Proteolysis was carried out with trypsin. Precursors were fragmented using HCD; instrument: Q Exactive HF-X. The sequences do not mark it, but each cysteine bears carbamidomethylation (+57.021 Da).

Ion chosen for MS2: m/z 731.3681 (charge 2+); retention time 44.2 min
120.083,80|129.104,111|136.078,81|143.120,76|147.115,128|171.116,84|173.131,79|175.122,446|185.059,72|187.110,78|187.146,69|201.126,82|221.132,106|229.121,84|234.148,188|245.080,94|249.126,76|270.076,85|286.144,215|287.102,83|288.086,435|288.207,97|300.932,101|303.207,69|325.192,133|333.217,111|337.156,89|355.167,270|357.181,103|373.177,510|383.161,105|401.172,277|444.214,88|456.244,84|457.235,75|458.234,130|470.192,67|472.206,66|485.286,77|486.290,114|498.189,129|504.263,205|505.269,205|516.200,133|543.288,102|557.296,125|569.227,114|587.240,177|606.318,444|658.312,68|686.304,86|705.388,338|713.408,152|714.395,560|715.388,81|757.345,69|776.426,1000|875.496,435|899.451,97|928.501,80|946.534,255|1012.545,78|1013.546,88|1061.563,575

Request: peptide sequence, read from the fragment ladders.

The 2+ precursor at m/z 731.3681 corresponds to a neutral mass of 1460.722 Da.

y series, read from the C-terminus, starting from water plus a proton (19.018):
y1 147.115: +128.097 = K
y2 234.148: +87.033 = S
y3 333.217: +99.069 = V
y5 505.269: +172.052 = tentatively D + G, order unknown
y6 606.318: +101.049 = T
y7 705.388: +99.070 = V
y8 776.426: +71.038 = A
y9 875.496: +99.070 = V
y10 946.534: +71.038 = A
y11 1061.563: +115.029 = D
What remains between the final y ion and the whole peptide (MH+)? 400.17 = unidentified residues

The b ions, taken from the N-terminus, build up from a proton (1.007):
b(n) 288.086: +287.079 = unidentified residues
b(n) 401.172: +113.086 = L/I
b(n) 516.200: +115.028 = D
b(n) 587.240: +71.040 = A
b(n) 686.304: +99.064 = V
b(n) 757.345: +71.041 = A

What the steps support is {287.079}LDAVAVT{172.052}VSK; they leave the rest open. Leu and Ile weigh the same, so both are written L.

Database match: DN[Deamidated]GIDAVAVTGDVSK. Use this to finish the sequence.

- DN[Deamidated]G: calculated 287.075, observed 287.079
- GD: calculated 172.048, observed 172.052
The whole peptide comes to 1460.699 Da, against 1460.722 measured.

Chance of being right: 0.98
Assigned peaks: y1-H2O = 129.104; GI-CO internal = 143.120; y1 = 147.115; GI internal = 171.116; VT-CO internal = 173.131; VS internal = 187.110; VT internal = 201.126; ID internal = 229.121; y2 = 234.148; b3-H2O = 270.076; N[Deamidated]GI internal = 286.144; b3 = 288.086; y3 = 333.217; GIDA internal = 357.181; a4 = 373.177; b4-H2O = 383.161; b4 = 401.172; b5-H2O = 498.189; y5 = 505.269; b5 = 516.200; b6-H2O = 569.227; b6 = 587.240; y6 = 606.318; a7 = 658.312; b7 = 686.304; y7 = 705.388; b8 = 757.345; y8 = 776.426; y9 = 875.496; y10 = 946.534; y11 = 1061.563